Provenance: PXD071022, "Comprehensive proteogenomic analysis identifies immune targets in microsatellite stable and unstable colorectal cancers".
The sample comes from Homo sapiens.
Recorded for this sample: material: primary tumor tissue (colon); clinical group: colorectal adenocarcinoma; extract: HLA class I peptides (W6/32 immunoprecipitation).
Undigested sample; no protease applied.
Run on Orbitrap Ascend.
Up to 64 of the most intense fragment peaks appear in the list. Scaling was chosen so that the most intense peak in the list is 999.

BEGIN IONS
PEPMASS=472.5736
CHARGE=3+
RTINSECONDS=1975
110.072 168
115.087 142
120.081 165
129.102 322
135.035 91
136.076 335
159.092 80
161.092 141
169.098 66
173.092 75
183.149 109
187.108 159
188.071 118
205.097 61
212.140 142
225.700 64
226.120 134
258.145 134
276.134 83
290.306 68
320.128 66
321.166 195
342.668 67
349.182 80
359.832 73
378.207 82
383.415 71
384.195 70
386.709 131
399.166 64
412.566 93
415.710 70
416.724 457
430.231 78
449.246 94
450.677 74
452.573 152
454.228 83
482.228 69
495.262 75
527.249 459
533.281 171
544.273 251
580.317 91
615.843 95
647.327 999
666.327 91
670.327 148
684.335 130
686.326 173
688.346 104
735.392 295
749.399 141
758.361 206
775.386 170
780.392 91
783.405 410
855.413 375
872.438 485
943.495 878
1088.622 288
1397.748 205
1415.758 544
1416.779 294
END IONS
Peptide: KTAENPQNTRAW, probability 0.99
Formula: C60H94N20O20
Monoisotopic mass: 1414.6953 Da
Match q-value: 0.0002
Protein match: HSPB1-associated protein 1 (HSPBAP1, Q96EW2)
Measured neutral mass: 1414.699 Da
Assignments: y1 = 205.097; y2 = 276.134; y4 = 533.281; y5 = 647.327; y6 = 775.386; y7 = 872.438; b4 = 430.231; b5 = 544.273; b6²⁺ = 321.166; y6-NH3 = 758.361; y7-NH3 = 855.413; b2-H2O = 212.140; b5-NH3 = 527.249; imm. W = 159.092